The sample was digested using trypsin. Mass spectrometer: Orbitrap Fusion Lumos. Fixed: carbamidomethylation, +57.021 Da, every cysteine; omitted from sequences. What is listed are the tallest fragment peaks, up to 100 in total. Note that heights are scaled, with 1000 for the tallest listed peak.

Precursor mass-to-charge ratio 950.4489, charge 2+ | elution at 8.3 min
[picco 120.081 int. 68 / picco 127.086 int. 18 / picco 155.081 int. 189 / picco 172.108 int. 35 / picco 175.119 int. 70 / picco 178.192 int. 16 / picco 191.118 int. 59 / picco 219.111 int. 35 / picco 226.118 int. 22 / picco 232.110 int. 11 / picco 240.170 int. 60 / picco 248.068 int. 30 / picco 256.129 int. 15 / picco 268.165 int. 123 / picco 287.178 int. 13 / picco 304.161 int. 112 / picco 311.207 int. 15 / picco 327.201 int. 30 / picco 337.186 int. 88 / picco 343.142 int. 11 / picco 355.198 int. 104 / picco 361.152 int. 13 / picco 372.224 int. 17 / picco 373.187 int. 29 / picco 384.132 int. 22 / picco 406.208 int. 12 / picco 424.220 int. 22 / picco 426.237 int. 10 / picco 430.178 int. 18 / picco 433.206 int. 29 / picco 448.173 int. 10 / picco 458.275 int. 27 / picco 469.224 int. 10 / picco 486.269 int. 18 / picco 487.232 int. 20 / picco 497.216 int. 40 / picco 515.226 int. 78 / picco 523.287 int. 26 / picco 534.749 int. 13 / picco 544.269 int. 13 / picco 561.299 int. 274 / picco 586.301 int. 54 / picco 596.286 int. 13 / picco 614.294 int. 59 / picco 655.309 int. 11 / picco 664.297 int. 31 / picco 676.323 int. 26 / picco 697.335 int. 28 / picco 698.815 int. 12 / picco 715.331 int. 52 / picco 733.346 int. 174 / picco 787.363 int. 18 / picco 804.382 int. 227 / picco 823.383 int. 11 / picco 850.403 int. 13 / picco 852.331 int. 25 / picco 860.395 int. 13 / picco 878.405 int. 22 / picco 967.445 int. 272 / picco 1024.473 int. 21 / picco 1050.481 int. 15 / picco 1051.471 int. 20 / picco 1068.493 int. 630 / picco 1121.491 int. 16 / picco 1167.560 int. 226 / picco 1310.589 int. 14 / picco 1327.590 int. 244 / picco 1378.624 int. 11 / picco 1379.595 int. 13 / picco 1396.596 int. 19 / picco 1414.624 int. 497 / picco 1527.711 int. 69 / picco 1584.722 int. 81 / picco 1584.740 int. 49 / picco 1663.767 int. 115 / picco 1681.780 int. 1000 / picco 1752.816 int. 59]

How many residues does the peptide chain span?
Residues: 17.

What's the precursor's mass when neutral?
Subtract 1.00728 from the m/z and multiply the result by 2: 1898.883 Da.

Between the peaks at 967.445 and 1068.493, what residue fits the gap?
Delta = 101.048; match: threonine (T) (residue mass 101.048).

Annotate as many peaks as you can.
120.081,F immonium
127.086,internal PG-CO
155.081,internal PG
175.119,y1
191.118,a2
219.111,b2
226.118,internal APG
248.068,internal SC
268.165,internal PGL
304.161,y2
343.142,internal LSC-H2O
355.198,internal PGLS
361.152,internal LSC
373.187,b4
433.206,y3
458.275,a5
486.269,b5
515.226,internal PGLSC
534.749,y9^2
544.269,y4-NH3
561.299,y4
614.294,internal PGLSCV
664.297,y11^2
676.323,y5
698.815,y12-H2O^2
787.363,y7-NH3
804.382,y7
967.445,y8
1050.481,y9-H2O
1051.471,y9-NH3
1068.493,y9
1327.590,y11
1414.624,y12
1527.711,y13
1584.740,y14
1663.767,y15-H2O
1681.780,y15
1752.816,y16

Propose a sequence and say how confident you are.
* FAPGLSCVTYAGDKEER, 99%